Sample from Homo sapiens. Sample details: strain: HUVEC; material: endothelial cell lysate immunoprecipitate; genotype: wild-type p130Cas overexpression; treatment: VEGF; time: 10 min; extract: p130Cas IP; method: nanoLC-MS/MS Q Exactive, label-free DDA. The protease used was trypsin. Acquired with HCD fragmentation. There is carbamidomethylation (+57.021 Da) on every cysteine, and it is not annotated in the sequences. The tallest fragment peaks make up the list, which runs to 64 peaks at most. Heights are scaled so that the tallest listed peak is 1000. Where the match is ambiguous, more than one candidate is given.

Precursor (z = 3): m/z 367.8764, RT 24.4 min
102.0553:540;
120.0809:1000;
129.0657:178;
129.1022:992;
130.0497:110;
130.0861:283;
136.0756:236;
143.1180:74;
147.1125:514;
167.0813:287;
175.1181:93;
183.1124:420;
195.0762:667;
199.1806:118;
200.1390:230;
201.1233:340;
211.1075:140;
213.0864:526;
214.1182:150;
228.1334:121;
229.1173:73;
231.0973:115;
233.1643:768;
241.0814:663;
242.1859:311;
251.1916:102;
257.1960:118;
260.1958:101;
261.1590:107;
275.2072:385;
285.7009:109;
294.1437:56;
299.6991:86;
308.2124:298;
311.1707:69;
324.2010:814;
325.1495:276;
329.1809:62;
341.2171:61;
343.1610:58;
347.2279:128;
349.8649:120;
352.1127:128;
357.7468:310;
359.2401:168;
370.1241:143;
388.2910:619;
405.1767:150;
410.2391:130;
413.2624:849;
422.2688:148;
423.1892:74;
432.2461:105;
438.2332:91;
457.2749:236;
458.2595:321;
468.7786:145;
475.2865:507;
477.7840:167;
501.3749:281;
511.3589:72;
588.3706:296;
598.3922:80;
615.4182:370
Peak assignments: y1 +K 147.1125, y2 +K 275.2072, y3 +L 388.2910, y4 +I 501.3749, y4++ 251.1916, y5 +N 615.4182, y5++ 308.2124, y6++ +V 357.7468, y7++ +E 422.2688, y1-H2O 129.1022, y1-NH3 130.0861, y2-H2O 257.1960, y5-NH3 598.3922, y5-NH3++ 299.6991, y7-H2O++ 413.2624, y8-H2O++ 477.7840, b2-H2O 241.0814, b3-H2O 370.1241, a1 102.0553, a2 231.0973, internal EVN-H2O 325.1495, internal NIL 341.2171, internal EVN 343.1610
Peptide call: EQ[Deamidated]EVNILKK
Confidence: 99%
Lower-ranked matches: none
Error: -0.3 ppm
Explained intensity: 43%
Cleavages seen: 7 of 8
Protein match: Myosin-9 (MYH9, P35579)
Residues: 1166-1174